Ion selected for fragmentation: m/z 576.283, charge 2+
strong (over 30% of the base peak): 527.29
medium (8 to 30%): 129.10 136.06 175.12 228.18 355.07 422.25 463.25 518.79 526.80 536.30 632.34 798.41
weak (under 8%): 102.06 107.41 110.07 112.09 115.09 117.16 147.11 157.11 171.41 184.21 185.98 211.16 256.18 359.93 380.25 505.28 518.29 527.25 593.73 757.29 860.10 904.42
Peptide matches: unknown
Precursor neutral mass: 1150.551 Da

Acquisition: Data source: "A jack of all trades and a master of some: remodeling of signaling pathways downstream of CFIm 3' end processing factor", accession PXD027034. Organism: Homo sapiens. Sample conditions: material: cultured cells (cell line). Run on Q Exactive HF.